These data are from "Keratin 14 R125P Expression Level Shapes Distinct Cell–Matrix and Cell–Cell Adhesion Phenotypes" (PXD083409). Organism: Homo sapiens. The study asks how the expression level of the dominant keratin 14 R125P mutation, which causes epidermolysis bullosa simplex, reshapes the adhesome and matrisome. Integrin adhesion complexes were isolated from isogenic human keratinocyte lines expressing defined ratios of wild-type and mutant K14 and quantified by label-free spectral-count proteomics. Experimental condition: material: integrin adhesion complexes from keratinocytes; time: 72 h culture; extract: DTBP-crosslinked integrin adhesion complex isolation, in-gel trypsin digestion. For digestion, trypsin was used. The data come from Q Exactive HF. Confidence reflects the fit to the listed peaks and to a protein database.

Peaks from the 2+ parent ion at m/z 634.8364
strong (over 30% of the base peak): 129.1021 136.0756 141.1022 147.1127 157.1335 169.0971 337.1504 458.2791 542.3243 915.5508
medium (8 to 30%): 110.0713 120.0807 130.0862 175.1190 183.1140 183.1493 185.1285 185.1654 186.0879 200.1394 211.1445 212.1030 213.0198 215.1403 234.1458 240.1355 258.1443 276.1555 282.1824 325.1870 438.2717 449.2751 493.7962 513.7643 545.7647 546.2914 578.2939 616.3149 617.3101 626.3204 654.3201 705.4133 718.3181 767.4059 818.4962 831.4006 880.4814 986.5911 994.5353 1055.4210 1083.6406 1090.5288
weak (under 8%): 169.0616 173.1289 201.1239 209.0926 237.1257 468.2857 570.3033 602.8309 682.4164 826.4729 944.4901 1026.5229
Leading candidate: LPNLLGHETM[+15.9949]K 99%
Modified residues: oxidation on M10; Monoisotopic mass: 1267.6595 Da; Precursor mass error: -1.0 ppm; Bond coverage: 6 of 10; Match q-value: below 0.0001; Protein match: Secreted frizzled-related protein 2 (SFRP2, Q96HF1); Protein positions: 60-70; Organism: Homo sapiens; Precursor neutral mass: 1267.658 Da
Peaks accounted for: 110.07 -> imm. H, 129.10 -> y1-H2O, 130.09 -> y1-NH3, 147.11 -> y1, 183.15 -> a2, 211.14 -> b2, 325.19 -> b3, 438.27 -> b4, 546.29 -> y10-CH4SO^2, 578.29 -> y10^2, 626.32 -> precursor-NH3^2, 654.32 -> y6-CH4SO, 718.32 -> y6, 767.41 -> y7-CH4SO, 831.40 -> y7, 944.49 -> y8, 994.54 -> y9-CH4SO